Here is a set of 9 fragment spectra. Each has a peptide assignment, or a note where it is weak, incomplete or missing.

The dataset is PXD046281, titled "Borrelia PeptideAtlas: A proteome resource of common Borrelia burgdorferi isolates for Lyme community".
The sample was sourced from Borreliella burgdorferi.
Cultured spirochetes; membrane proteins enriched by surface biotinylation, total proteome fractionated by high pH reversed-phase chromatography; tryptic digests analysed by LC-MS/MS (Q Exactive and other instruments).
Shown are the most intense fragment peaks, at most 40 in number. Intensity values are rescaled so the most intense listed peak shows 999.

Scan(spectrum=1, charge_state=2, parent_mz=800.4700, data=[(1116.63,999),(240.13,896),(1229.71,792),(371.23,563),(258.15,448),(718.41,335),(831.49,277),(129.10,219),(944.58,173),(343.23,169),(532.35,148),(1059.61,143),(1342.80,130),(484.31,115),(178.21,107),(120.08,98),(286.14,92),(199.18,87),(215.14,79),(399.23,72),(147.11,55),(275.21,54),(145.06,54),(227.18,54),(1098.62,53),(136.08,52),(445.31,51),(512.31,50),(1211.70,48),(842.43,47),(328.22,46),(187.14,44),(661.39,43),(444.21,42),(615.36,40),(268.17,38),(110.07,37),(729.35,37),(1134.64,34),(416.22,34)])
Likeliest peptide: [Acetyl]-TLIIGDIIGESGLKK with an M+1 precursor, probability 0.99
Share of listed intensity explained: 77%
Bonds covered: 12 of 14
Marked peaks:
- y1-H2O, 129.10
- int. SG, 145.06
- y1, 147.11
- int. LI-CO, 199.18
- int. LI, 227.18
- int. SGL-H2O, 240.13
- int. SGL, 258.15
- y2, 275.21
- int. IGD, 286.14
- int. IIGD, 399.23
- y4, 445.31
- y5, 532.35
- y12++, 615.36
- y6, 661.39
- y7, 718.41
- y8, 831.49
- y9, 944.58
- y10, 1059.61
- y11-H2O, 1098.62
- y11, 1116.63
- y12-H2O, 1211.70
- y12, 1229.71
- y13, 1342.80

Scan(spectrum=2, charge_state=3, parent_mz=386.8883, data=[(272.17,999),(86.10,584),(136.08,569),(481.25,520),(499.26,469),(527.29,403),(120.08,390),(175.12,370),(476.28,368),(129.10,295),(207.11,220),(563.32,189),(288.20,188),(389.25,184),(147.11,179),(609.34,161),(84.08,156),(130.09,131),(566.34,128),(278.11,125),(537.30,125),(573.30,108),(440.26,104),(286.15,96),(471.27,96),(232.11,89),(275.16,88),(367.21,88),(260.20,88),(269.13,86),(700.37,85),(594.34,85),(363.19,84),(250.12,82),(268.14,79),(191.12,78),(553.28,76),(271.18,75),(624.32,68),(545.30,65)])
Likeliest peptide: [Glu->pyro-Glu]-ERVNISSTIR with an M+2 precursor, probability 0.99
Share of listed intensity explained: 35%
Bonds covered: 8 of 9
Marked peaks:
- Imm-L/I, 86.10
- y1, 175.12
- b2, 268.14
- y2-NH3, 271.18
- y2, 288.20
- b3, 367.21
- y3, 389.25
- y4, 476.28
- b4, 481.25
- y5-H2O, 545.30
- y5, 563.32
- a5, 566.34
- b5, 594.34

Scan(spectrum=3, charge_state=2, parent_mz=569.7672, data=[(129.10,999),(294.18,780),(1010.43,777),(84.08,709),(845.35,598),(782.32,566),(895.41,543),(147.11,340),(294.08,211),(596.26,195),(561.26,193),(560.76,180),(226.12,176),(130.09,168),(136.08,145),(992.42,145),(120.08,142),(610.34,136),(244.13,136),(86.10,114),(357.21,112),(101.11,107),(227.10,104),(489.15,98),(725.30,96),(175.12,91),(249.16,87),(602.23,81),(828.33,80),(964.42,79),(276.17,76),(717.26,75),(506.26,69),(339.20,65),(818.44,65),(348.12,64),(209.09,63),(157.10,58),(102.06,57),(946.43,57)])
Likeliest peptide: no confident match

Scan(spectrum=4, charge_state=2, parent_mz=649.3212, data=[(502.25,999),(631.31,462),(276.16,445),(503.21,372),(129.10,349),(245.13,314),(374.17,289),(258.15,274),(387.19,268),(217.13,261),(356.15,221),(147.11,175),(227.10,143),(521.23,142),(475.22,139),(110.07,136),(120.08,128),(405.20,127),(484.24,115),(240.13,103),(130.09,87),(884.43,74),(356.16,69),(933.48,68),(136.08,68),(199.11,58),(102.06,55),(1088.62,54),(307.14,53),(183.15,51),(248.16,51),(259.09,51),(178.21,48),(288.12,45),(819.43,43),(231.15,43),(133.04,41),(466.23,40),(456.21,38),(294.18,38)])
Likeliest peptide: [Acetyl]-S[Phospho]KSINKLEEK, probability 0.90; else [Acetyl]-SKS[Phospho]INKLEEK, probability 0.05
Share of listed intensity explained: 30%
Bonds covered: 4 of 9
Marked peaks for the leading candidate:
- Imm-E, 102.06
- y1-H2O, 129.10
- y1-NH3, 130.09
- y1, 147.11
- b2-H3PO4, 240.13
- y2-H2O, 258.15
- y2, 276.16
- y3-H2O, 387.19
- y3, 405.20
- y9, 1088.62

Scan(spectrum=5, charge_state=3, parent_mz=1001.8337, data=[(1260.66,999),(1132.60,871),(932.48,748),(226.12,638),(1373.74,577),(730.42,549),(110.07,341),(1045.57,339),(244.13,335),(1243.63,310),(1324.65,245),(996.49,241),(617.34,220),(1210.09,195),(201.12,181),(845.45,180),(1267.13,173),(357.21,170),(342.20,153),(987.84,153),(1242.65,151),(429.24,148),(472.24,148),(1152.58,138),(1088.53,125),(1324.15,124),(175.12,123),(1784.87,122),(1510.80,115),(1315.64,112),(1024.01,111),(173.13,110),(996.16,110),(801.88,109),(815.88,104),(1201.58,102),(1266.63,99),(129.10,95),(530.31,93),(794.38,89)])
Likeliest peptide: [Acetyl]-SLLDLDKEYVC[Carbamidomethyl]NHLQSISDLSGANLR with an M+1 precursor, probability 0.99
Share of listed intensity explained: 84%
Bonds covered: 18 of 25
Marked peaks:
- Imm-H, 110.07
- int. SI-CO, 173.13
- y1, 175.12
- int. SI, 201.12
- int. DK, 244.13
- int. LLD, 342.20
- int. LDK, 357.21
- int. ISDL, 429.24
- int. DLDK, 472.24
- y5, 530.31
- y6, 617.34
- y7, 730.42
- y8, 845.45
- y9, 932.48
- y18++, 1024.01
- y10, 1045.57
- y19++, 1088.53
- y11, 1132.60
- y20++, 1152.58
- y21++, 1210.09
- y12-H2O, 1242.65
- y12-NH3, 1243.63
- y12, 1260.66
- y22++, 1266.63
- y22++ isotope, 1267.13
- y23-NH3++, 1315.64
- y23++, 1324.15
- y23++ isotope, 1324.65
- y13, 1373.74
- y14, 1510.80
- y16, 1784.87

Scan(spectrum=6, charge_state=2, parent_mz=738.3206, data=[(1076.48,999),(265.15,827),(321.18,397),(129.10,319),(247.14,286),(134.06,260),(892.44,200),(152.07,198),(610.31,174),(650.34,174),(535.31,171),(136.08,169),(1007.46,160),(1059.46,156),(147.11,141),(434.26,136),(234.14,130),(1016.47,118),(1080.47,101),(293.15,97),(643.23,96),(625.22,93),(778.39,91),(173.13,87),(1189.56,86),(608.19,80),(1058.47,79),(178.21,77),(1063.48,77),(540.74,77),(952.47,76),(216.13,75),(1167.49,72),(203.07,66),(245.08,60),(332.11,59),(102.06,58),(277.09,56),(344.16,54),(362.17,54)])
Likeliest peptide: none found

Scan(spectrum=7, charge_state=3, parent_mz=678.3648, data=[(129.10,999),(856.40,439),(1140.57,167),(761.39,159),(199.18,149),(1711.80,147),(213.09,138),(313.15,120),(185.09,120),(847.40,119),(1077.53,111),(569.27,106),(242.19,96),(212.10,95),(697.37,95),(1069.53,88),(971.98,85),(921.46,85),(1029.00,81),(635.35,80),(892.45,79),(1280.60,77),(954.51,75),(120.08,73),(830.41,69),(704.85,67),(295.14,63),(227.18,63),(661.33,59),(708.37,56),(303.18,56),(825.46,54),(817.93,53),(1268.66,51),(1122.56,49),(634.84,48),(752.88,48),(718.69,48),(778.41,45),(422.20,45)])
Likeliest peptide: unknown

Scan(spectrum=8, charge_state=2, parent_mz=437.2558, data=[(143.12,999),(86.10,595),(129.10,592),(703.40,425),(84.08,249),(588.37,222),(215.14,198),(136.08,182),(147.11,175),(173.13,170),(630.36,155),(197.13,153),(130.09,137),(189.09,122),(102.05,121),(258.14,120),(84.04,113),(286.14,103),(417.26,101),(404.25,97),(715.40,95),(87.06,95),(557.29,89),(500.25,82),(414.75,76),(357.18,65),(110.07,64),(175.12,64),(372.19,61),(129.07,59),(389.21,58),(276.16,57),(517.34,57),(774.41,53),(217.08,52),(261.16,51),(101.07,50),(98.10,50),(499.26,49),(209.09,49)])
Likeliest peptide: [Acetyl]-KDALKIGS, probability 0.99
Share of listed intensity explained: 47%
Bonds covered: 5 of 7
Marked peaks:
- Imm-K-NH3, 84.08
- Imm-L/I, 86.10
- a1, 143.12
- a2, 258.14
- y3, 276.16
- b2, 286.14
- b3, 357.18
- y4, 404.25
- y5, 517.34
- y6, 588.37
- y7, 703.40

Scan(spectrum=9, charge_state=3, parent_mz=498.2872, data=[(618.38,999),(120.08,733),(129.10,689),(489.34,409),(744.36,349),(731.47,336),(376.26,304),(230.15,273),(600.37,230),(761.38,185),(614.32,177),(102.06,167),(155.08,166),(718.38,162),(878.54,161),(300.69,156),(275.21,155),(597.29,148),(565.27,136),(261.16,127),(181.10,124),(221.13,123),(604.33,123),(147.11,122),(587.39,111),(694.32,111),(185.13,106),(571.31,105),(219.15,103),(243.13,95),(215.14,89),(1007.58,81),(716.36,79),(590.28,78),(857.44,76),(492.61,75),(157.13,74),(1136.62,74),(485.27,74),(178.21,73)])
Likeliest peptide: unidentified